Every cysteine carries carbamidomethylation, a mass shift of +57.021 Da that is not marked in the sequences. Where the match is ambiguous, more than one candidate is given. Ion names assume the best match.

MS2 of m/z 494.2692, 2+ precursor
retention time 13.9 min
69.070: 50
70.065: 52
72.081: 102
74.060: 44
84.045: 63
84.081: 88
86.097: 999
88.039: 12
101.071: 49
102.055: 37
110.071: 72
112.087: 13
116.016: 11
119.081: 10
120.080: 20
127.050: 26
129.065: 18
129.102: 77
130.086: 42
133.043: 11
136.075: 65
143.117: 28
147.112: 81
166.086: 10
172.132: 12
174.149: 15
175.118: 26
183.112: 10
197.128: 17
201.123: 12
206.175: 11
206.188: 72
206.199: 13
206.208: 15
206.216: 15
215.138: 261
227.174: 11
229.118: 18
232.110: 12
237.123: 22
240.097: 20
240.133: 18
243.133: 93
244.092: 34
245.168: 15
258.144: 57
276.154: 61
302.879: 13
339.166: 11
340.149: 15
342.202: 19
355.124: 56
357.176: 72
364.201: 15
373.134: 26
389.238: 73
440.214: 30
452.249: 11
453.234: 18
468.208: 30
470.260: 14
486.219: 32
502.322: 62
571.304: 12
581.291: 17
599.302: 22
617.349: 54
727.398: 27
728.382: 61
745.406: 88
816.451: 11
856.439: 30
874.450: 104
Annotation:
y_1+	147.112
y_2+	276.154
y_3+	389.238
y_4+	502.322
y_5+	617.349
y_6+	745.406
y_7+	874.450
b_2+	243.133
b_4+	486.219
b_5+	599.302
y_1-H2O+	129.102
y_1-NH3+	130.086
y_2-H2O+	258.144
y_6-H2O+	727.398
y_6-NH3+	728.382
y_6-H2O++	364.201
y_7-H2O+	856.439
b_4-H2O+	468.208
b_5-H2O+	581.291
a_2+	215.138
a_5+	571.304
int(DL-CO)	201.123
int(LL)	227.174
int(DL)	229.118
int(QD)	244.092
int(DLL)	342.202
int(EQD-H2O)	355.124
int(QDL)	357.176
int(EQD)	373.134
int(QDLL)	470.260
imm. E-H2O	84.045
imm. K-NH3	84.081
imm. L/I	86.097
imm. D	88.039
imm. Q	101.071
imm. E	102.055
Putative peptide: IEQDLLEK 99%
PTMs: none
Molecular formula: C43H74N10O16
Calculated mass: 986.5284 Da
Mass error: -4.6 ppm
Backbone bonds with an ion: 7 of 7
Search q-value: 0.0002
Protein match: Nexilin (Nexn, Q7TPW1)
Protein positions: 65-72
Species: Mus musculus
Neutral mass: 986.524 Da
Stretches of unproven order: none

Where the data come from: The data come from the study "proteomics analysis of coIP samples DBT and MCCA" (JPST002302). The sample comes from Mus musculus. Conditions of this sample: genotype: wild type; treatment: anti-MCCA antibody pull-down. The peptides result from digestion with trypsin. Setup: Q Exactive, HCD.